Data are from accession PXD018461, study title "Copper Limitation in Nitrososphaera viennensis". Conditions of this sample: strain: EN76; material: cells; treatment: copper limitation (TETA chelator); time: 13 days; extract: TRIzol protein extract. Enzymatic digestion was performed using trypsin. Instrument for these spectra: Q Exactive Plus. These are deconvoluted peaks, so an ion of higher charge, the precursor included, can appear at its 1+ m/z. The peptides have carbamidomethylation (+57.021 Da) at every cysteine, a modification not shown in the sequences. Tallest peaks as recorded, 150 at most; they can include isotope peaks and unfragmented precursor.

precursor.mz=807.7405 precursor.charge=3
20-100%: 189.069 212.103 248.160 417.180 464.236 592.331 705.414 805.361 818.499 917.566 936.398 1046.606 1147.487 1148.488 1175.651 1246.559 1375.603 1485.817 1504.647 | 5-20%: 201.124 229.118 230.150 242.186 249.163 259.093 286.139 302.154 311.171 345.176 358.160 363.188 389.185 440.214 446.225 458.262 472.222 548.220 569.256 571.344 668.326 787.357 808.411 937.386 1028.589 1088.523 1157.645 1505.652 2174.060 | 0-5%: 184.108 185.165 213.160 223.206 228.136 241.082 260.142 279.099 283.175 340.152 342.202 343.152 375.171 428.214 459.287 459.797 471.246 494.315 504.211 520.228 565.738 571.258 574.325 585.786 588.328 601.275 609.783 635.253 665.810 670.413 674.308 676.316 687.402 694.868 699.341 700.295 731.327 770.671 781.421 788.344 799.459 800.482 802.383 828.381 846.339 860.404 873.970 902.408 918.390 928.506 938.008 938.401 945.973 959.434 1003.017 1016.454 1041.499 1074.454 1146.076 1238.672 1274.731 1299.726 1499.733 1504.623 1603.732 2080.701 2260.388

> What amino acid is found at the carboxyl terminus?
K, lysine.

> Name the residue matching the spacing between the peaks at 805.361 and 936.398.
Observed difference: 131.037. Matching residue: methionine (M). Residue mass: 131.040.

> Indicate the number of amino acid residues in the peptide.
21 amino acid residues.

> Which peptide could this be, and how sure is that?
MGLDMKEMPNVEEVIIKTDTK
Assignment confidence: confident, 99%

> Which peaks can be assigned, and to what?
y2+ = 248.160; y7+ = 818.499; y6+ = 705.414; b8+ = 936.398; y10+ = 1175.651; y9+ = 1046.606; y8+ = 917.566; y5+ = 592.331; b10+ = 1147.487; y4+ = 464.236; y13+ = 1485.817; b4+ = 417.180; b7+ = 805.361; b13+ = 1504.647; b2+ = 189.069; b11+ = 1246.559; b12+ = 1375.603; PN internal = 212.103; b10+ isotope = 1148.488; b19+ = 2174.060; b3+ = 302.154; y2-H2O+ = 230.150; EE internal = 259.093; PNV internal = 311.171; GLD internal = 286.139; PNVE internal = 440.214; b5+ = 548.220; y9-H2O+ = 1028.589; PNVEE internal = 569.256; y10-H2O+ = 1157.645; LD internal = 229.118; VEE internal = 358.160; IKTD internal = 458.262; LD-CO internal = 201.124; y3-H2O+ = 345.176; y3+ = 363.188; IK internal = 242.186; b13+ isotope = 1505.652; PNVEEV internal = 668.326; a4+ = 389.185; y4-H2O+ = 446.225; y2+ isotope = 249.163; b10-NH3++ = 565.738; EEVI internal = 471.246; y6-H2O+ = 687.402; y8++ = 459.287; EVI internal = 342.202; PN-CO internal = 184.108; VI-CO internal = 185.165; y5-H2O+ = 574.325; MK internal = 260.142; b6+ = 676.316; VI internal = 213.160; y7-H2O+ = 800.482; b8-H2O+ = 918.390; DMK internal = 375.171; a5+ = 520.228; y17++ = 1003.017; y10++ = 588.328; y11+ = 1274.731; DMKE internal = 504.211; EE-H2O internal = 241.082; VEE-H2O internal = 340.152

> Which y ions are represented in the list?
y2, y3, y4, y5, y6, y7, y8, y9, y10, y11, y13 and y17.

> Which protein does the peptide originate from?
Nascent polypeptide-associated complex protein (nac, A0A060HKS4), residues 15 to 35.